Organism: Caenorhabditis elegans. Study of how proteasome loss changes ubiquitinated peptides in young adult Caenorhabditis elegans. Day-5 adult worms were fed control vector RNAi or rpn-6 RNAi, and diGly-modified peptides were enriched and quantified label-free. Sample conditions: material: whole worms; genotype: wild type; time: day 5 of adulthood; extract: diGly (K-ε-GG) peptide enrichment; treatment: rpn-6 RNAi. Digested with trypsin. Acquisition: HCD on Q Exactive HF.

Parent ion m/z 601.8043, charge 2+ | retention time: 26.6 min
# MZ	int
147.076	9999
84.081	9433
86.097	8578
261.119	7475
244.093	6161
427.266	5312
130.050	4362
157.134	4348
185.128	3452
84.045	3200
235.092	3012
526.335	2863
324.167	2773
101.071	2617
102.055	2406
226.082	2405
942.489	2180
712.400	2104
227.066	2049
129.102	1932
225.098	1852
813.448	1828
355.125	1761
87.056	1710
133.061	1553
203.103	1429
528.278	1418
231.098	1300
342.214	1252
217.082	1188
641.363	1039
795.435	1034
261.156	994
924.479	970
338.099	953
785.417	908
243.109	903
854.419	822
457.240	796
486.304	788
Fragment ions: 147.076 [y1 +Q], 261.119 [y2 +N], 185.128 [b2 +LA], 427.266 [b3 +K(gg)], 526.335 [b4 +V], 641.363 [b5 +D], 712.400 [b6 +A], 813.448 [b7 +T], 942.489 [b8 +E], 130.050 [y1-NH3], 243.109 [y2-H2O], 244.093 [y2-NH3], 795.435 [b7-H2O], 924.479 [b8-H2O], 157.134 [a2], 203.103 [internal TE-CO], 231.098 [internal TE], 342.214 [internal K(gg)V], 457.240 [internal K(gg)VD], 528.278 [internal AK(gg)VD], 84.045 [imm(E-H2O)], 86.097 [imm(L/I)], 87.056 [imm(N)], 101.071 [imm(Q)], 102.055 [imm(E)]
Ranking:
1. LAK(gg)VDATENQ (firm)
Modified residues: a diglycine remnant of ubiquitin on K3
Formula: C49H83N15O20
Calculated monoisotopic mass: 1201.5939 Da
Precursor error: +0.1 ppm
Matched intensity: 71%
Bonds covered: 8 of 9
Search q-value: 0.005
Measured neutral mass: 1201.594 Da
Order not shown by the fragments: L1-A2